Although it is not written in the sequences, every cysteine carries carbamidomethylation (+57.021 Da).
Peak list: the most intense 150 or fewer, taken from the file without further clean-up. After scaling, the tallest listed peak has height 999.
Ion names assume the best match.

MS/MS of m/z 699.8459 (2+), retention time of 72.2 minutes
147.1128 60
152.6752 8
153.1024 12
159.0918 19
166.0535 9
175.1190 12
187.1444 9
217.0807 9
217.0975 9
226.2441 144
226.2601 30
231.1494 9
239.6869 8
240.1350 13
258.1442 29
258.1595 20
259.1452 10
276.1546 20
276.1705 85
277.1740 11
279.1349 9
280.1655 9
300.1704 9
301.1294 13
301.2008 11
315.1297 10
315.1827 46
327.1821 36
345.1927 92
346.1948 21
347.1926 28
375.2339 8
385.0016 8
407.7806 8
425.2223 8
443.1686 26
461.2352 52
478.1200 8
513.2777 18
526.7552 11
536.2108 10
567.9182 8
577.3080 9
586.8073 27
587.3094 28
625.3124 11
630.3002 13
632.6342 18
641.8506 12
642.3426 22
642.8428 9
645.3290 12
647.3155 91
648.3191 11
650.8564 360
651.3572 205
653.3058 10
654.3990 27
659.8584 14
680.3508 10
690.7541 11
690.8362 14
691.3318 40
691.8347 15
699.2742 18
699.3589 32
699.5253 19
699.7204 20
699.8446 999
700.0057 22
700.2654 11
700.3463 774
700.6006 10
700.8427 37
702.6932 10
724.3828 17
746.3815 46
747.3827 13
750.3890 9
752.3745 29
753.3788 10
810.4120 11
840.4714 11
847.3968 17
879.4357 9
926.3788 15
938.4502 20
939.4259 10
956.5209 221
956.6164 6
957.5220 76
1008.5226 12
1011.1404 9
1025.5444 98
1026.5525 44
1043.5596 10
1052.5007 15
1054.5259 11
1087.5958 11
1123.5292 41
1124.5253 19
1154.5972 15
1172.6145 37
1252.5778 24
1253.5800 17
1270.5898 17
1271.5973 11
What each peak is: 147.11 -> y1 | 159.09 -> W immonium | 258.14 -> y2-H2O | 258.16 -> b2-H2O | 259.15 -> y2-H2O isotope | 276.15 -> y2 | 276.17 -> b2 | 277.17 -> b2 isotope | 301.13 -> internal WN | 315.13 -> internal NAE | 345.19 -> b3-H3PO4 | 346.19 -> b3-H3PO4 isotope | 347.19 -> y3 | 443.17 -> b3 | 461.24 -> y4 | 513.28 -> b9-H3PO4^2+ | 526.76 -> b8^2+ | 586.81 -> y10-H3PO4^2+ | 587.31 -> y10-H3PO4^2+ isotope | 625.31 -> a5 | 647.32 -> y5 | 648.32 -> y5 isotope | 650.86 -> parent-H3PO4^2+ | 651.36 -> parent-H3PO4^2+ isotope | 653.31 -> b5 | 654.40 -> b6-H3PO4 | 690.84 -> parent-H2O^2+ | 691.33 -> parent-NH3^2+ | 691.83 -> parent-NH3^2+ isotope | 699.84 -> parent^2+ | 700.35 -> parent^2+ isotope | 700.84 -> parent^2+ 2nd isotope | 724.38 -> a6 | 746.38 -> y6 | 747.38 -> y6 isotope | 752.37 -> b6 | 753.38 -> b6 isotope | 840.47 -> b7-H3PO4 | 938.45 -> b7 | 956.52 -> y8 | 957.52 -> y8 isotope | 1052.50 -> b8 | 1123.53 -> b9 | 1124.53 -> b9 isotope | 1154.60 -> b10-H3PO4 | 1172.61 -> y10-H3PO4 | 1252.58 -> b10 | 1253.58 -> b10 isotope | 1270.59 -> y10 | 1271.60 -> y10 isotope
Assignment: KFS[+79.9663]PIVWNAEK (prob. 0.99)
PTMs: phosphorylation on S3 | Explained intensity: 79% | Backbone bonds with an ion: 9 of 10 | Measured neutral mass: 1397.677 Da | Order taken from the database: P4-I5

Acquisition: Sample species: Arabidopsis thaliana. Sample conditions: strain: Col-0; genotype: wild type; material: root; treatment: abscisic acid (ABA); dose: 50 µM; time: 0 min; extract: phosphopeptide enrichment (HAMMOC). Peptides were produced with trypsin as the protease. Fragmentation was carried out by HCD, with Q Exactive as the instrument.